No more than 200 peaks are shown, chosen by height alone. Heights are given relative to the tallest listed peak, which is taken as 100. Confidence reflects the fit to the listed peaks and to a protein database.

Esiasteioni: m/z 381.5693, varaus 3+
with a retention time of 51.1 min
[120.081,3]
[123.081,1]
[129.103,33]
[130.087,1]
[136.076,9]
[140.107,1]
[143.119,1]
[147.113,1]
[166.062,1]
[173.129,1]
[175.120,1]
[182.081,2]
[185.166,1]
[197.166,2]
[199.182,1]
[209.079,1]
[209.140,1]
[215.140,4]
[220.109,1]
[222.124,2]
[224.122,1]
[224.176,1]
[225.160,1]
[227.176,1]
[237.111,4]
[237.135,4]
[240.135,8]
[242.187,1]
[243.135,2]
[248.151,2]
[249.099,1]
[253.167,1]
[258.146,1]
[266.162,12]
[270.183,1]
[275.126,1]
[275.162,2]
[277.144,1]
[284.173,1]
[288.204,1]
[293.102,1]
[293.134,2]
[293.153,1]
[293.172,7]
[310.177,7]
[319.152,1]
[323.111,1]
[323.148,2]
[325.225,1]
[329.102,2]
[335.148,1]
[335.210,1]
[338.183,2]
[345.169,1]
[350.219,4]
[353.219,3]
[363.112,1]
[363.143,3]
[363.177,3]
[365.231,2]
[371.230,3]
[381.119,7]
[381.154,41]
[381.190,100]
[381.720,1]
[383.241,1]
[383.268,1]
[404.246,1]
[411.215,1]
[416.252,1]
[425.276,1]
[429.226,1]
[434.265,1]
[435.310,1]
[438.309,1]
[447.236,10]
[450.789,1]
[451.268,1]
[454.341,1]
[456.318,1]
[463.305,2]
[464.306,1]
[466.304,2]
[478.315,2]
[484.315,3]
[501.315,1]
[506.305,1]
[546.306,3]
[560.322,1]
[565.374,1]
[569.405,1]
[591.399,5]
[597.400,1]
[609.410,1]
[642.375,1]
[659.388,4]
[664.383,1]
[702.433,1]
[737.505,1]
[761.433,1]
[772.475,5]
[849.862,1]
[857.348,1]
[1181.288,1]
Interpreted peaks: 182.081 (y1), 310.177 (y2), 447.236 (y3), 224.122 (y3++), 546.306 (y4), 659.388 (y5), 772.475 (y6), 450.789 (y7++), 243.135 (b2), 371.230 (b3), 484.315 (b4), 597.400 (b5), 293.153 (y2-NH3), 429.226 (y3-H2O), 506.305 (y8-H2O++), 353.219 (b3-H2O), 466.304 (b4-H2O), 215.140 (a2), 456.318 (a4), 569.405 (a5), 350.219 (int. LVH), 365.231 (int. VHK), 454.341 (int. KLLV), 463.305 (int. LLVH), 478.315 (int. LVHK), 136.076 (immonium Y), 464.306 (int. LLVH 13C)
Candidates, best first:
1. LEKLLVHKY (confidence 0.99)
Formula: C55H91N13O13
Theoretical neutral mass: 1141.6859 Da
Error: +0.1 ppm
Explained intensity: 21%
Bonds covered: 7 of 8
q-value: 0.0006
From protein: Regulator of G-protein signaling 3 (RGS3, P49796)
Taxon: Homo sapiens
Measured neutral mass: 1141.686 Da
Stretches of unproven order: L1-E2

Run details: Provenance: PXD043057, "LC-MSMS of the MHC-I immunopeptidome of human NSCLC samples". The material is from Homo sapiens. The sample: material: lung tumor tissue; clinical group: non-small cell lung carcinoma; extract: MHC class I immunoprecipitation (W6/32), eluted peptides. These are peptides measured without any protease digest. Measurements were performed with orbitrap as the instrument.